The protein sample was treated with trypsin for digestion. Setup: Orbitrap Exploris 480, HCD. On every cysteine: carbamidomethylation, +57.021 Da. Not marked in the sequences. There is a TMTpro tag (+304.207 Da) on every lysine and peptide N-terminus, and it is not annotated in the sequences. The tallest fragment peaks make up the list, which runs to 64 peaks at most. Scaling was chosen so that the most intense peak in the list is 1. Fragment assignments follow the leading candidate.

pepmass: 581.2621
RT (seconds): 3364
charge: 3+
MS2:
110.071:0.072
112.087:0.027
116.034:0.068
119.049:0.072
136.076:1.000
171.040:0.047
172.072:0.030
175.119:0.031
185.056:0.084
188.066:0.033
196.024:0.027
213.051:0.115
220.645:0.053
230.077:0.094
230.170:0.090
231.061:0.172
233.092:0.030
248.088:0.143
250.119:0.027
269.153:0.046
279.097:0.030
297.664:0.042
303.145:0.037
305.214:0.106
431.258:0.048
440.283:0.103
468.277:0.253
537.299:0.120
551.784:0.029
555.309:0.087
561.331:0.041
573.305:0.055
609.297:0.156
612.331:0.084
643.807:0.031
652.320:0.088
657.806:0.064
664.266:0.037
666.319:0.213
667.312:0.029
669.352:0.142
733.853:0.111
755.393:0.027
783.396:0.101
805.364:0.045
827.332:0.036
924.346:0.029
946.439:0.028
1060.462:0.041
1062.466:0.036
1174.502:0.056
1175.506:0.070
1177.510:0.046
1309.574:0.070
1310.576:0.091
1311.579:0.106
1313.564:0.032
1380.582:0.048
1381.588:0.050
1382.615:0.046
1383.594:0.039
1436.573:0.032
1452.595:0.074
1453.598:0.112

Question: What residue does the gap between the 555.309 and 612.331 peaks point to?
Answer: The interval measures 57.022 and matches glycine (G), residue mass 57.021.

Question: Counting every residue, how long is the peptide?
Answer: Peptide length = 12 residues.

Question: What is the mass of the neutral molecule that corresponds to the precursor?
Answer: In daltons, 1740.764, from (m/z − 1.00728) × 3.

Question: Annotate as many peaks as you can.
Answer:
  248.088 y2
  468.277 b1
  555.309 b2
  612.331 b3
  669.352 b4
  783.396 b5
  551.784 b7^2
  609.297 b8^2
  666.319 b9^2
  805.364 b11^2
  116.034 y1-NH3
  230.077 y2-H2O
  231.061 y2-NH3
  537.299 b2-H2O
  657.806 b9-NH3^2
  440.283 a1
  172.072 int GN
  279.097 int YD
  112.087 imm. R-NH3
  136.076 imm. Y
  305.214 whole tag

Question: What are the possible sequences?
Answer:
- YSGGNYRDNYDN (99%)

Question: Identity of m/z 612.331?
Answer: Ion b3 is the peak at m/z 612.331: the first 3 residues (YSG), charge 1+.

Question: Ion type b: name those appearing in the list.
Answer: b1, b2, b3, b4, b5, b7, b8, b9 and b11.

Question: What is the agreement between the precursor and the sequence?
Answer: Calculated m/z: 581.2628; error: -1.1 ppm.

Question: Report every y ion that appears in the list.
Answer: y2.